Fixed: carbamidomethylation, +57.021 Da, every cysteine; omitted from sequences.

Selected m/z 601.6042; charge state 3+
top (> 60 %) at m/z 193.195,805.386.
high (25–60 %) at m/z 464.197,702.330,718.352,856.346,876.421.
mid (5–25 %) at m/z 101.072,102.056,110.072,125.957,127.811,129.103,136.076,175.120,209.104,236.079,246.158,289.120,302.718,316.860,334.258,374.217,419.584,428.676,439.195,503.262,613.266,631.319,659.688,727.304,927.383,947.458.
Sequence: HAETSSGGQ[Deamidated]AASSQEQAR
Conf.: almost certain, 99%
Modifications: deamidation on Q9 | Molecular formula: C69H111N25O32 | Mass error: +4.5 ppm | Taxon: Homo sapiens | Observed mass: 1801.791 Da | Order not fixed by the main ion series: H1-A2, E3-T4
Annotation:
y1 +R 175.120
y2 +A 246.158
y3 +Q 374.217
y4 +E 503.262
y5 +Q 631.319
y6 +S 718.352
y7 +S 805.386
y8 +A 876.421
y9 +A 947.458
b2 +HA 209.104
b4 +ET 439.195
b6 +SS 613.266
b8 +GG 727.304
b9 +Q[Deamidated] 856.346
b9++ 428.676
b10 +A 927.383
b10++ 464.197
Imm-Q 101.072
Imm-E 102.056
Imm-H 110.072

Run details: The origin of the sample is Homo sapiens. The sample: material: saliva; clinical group: healthy; fraction: 2. Digestion of the proteins employed trypsin. These are HCD spectra.